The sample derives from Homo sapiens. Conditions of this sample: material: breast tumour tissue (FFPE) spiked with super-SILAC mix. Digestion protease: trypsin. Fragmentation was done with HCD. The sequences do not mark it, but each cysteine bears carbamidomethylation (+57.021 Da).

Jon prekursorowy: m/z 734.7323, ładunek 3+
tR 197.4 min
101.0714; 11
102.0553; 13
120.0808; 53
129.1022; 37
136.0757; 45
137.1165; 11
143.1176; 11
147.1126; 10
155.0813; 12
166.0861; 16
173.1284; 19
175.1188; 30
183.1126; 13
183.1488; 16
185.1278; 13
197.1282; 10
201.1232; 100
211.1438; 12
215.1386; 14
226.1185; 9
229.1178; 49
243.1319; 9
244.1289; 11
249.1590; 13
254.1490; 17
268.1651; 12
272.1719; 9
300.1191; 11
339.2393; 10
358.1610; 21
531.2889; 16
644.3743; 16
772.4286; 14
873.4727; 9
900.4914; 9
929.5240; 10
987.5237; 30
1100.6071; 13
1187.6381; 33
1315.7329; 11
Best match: DLEVDTTLKSLSQQIENIR (confidence 0.99)
Modifications: none | Chemical formula: C93H160N26O35 | Monoisotopic mass: 2201.1539 Da | Matched intensity: 52% | Protein: Collagen alpha-1(I) chain (COL1A1, P02452) | Taxon: Homo sapiens | Measured neutral mass: 2201.175 Da
What each peak is:
  101.0714 imm Q
  102.0553 imm E
  175.1188 y1
  197.1282 internal-TL-H2O
  201.1232 a2
  215.1386 internal-TL
  229.1178 b2
  243.1319 internal-LE
  358.1610 b3
  531.2889 y4
  644.3743 y5
  772.4286 y6
  873.4727 y15++
  900.4914 y7
  987.5237 y8
  1100.6071 y9
  1187.6381 y10
  1315.7329 y11